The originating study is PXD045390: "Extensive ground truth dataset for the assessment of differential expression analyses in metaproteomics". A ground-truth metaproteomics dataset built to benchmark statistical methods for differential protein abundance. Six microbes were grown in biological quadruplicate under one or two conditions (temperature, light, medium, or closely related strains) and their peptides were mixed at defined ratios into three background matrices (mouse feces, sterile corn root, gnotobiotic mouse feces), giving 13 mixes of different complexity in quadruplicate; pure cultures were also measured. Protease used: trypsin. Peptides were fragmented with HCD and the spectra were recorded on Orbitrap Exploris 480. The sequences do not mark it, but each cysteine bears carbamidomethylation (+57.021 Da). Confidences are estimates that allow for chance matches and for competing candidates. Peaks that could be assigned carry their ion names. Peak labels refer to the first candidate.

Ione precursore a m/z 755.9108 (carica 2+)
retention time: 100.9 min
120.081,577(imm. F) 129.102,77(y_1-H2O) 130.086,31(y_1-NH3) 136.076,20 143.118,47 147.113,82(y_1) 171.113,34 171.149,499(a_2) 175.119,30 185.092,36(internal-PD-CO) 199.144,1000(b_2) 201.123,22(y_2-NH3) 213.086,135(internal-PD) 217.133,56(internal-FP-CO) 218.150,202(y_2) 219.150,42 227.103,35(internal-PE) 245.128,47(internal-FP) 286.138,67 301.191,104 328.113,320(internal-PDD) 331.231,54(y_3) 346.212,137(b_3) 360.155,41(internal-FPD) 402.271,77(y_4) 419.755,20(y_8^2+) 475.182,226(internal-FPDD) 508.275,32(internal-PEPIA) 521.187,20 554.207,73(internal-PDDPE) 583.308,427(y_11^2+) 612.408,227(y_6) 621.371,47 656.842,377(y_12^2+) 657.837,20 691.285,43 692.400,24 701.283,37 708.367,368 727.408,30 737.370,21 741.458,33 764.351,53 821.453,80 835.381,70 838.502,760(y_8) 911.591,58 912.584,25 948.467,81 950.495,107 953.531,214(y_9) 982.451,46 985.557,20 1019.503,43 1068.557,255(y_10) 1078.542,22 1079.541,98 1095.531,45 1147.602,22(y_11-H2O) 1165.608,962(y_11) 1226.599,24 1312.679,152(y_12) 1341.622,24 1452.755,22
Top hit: VVFPDDPEPIAIAK (99%)
Mods: none | Formula: C71H111N15O21 | Precursor mass error: -0.6 ppm | Share of listed intensity explained: 80% | Bond coverage: 10 of 13 | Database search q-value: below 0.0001
Another precursor seems to contribute: GLDFEEIPTTYAR (2+, m/z 756.37): b_2 (171.113), y_1 (175.119), b_3 (286.138), y_6 (708.367), y_7 (821.453), y_8 (950.495), y_9 (1079.541), y_10 (1226.599), y_11 (1341.622)